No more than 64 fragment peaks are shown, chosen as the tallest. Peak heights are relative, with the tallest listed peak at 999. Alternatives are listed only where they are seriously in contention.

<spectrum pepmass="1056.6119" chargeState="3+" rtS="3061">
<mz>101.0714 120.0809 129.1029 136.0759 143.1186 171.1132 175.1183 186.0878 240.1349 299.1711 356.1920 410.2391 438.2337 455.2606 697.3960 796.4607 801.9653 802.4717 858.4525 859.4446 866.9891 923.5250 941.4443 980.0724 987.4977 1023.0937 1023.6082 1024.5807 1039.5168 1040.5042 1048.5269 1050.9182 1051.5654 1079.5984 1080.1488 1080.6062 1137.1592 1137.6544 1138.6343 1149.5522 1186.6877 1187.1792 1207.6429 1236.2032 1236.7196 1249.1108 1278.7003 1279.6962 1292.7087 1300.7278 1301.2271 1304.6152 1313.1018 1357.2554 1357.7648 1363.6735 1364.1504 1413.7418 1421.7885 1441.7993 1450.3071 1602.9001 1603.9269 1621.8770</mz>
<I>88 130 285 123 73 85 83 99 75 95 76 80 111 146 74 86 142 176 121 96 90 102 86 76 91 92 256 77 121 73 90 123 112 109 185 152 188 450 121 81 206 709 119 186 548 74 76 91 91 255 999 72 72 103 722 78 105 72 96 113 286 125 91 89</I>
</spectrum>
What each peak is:
* 101.0714 = Q immonium
* 129.1029 = a2+
* 136.0759 = Y immonium
* 299.1711 = int. IGQ
* 356.1920 = int. GIGQ
* 438.2337 = b5-NH3+
* 455.2606 = b5+
* 697.3960 = b7+
* 796.4607 = b8+
* 801.9653 = y14++
* 802.4717 = y14++ M+1
* 1023.0937 = y18++
* 1050.9182 = precursor-NH3+++
* 1137.1592 = y20++
* 1137.6544 = y20++ M+1
* 1138.6343 = b22-H2O++
* 1186.6877 = y21++
* 1236.2032 = y22++
* 1278.7003 = y11+
* 1279.6962 = y11+ M+1
* 1300.7278 = y23++
* 1357.2554 = y24++
* 1602.9001 = y14+
Peptide call: VGIGQLEVVDLSILEPVKAGLYEEITRVK
Match confidence: 90%
Monoisotopic mass: 3166.7853 Da
Bonds covered: 8 of 28
Source protein: inorganic diphosphatase (ppaC, Q72BJ9)
Species: Nitratidesulfovibrio vulgaris
Precursor neutral mass: 3166.814 Da

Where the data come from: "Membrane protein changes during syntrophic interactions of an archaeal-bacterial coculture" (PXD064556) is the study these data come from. Organisms in this study: Nitratidesulfovibrio vulgaris str. Hildenborough and Methanococcus maripaludis S2. Sample details: material: whole cells; medium: CCMA medium, anaerobic, 37 °C; time: stationary phase. Digestion: trypsin. Instrument and fragmentation method: Orbitrap Exploris 480, HCD.